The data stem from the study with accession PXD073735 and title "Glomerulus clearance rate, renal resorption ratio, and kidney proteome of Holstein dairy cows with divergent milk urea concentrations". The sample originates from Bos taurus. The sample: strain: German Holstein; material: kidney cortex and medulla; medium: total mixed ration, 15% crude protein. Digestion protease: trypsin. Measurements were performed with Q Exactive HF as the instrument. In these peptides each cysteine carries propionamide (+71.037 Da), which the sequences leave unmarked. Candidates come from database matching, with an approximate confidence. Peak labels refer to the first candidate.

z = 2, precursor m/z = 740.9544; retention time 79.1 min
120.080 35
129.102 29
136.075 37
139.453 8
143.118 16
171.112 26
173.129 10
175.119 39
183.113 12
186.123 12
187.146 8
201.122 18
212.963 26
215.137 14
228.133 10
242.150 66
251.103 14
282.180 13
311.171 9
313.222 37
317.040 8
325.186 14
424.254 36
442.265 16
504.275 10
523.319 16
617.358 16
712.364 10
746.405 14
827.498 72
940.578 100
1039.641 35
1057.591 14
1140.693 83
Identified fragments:
| m/z | ion |
|---|---|
| 175.119 | y1 +R |
| 827.498 | y7 |
| 940.578 | y8 +I |
| 1039.641 | y9 +V |
| 1140.693 | y10 +T |
| 171.112 | b2 +LG |
| 242.150 | b3 +A |
| 442.265 | b5 +VT |
| 424.254 | b5-H2O |
| 523.319 | b6-H2O |
| 143.118 | a2 |
| 173.129 | int(VT-CO) |
| 183.113 | int(VT-H2O) |
| 201.122 | int(VT) |
| 228.133 | int(GAV) |
Candidate: LGAVTVISPLELIR (90%)
PTMs: none
Share of listed intensity explained: 63%
Cleavages seen: 7 of 13
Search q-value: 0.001
Neutral mass: 1479.894 Da